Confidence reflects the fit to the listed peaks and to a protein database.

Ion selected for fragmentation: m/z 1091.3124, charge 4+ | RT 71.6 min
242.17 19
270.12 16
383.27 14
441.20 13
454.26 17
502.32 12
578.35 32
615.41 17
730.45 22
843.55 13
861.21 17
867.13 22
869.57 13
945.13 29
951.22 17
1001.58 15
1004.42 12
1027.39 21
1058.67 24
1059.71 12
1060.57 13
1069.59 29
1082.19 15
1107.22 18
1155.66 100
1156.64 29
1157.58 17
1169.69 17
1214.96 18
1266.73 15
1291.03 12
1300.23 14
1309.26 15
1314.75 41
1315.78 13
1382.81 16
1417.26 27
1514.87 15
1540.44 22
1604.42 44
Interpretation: [Carbamidomethyl]-VLLALFC[Carbamidomethyl]HEPC[Carbamidomethyl]RPLHQLATDSTFSLDQPGGTLDLTLIR (less likely)
Explained peaks:
ion	m/z
y11	1155.66
b27++	1604.42
y11++	578.35
y11 13C	1156.64
b24-H2O++	1417.26
y10	1058.67
y6	730.45
b26++	1540.44
y24+++ or b22-H2O+++	867.13
b26+++	1027.39
a2	242.17
b20++	1214.96
b18++	1107.22
y5	615.41
b4	454.26
b15++ or b24+++	951.22
b2	270.12
b23++	1382.81
y12-NH3	1266.73
b22++	1309.26
y9	1001.58
y24++ or b22-H2O++	1300.23
b3	383.27
y7	843.55
y10 13C	1059.71
y4	502.32

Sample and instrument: In terms of species, the sample is from Homo sapiens. The sample: strain: HEK293 Flp-In T-REx; material: whole cell lysate; medium: SILAC DMEM high glucose with 10% dialyzed FBS; time: 72 h after siRNA transfection; silac mix: TRABD siRNA versus non-targeting siRNA. Digested with trypsin. Mass spectrometer Orbitrap Ascend, fragmentation HCD. Fragments were measured at unit resolution, so match them within 0.5 m/z.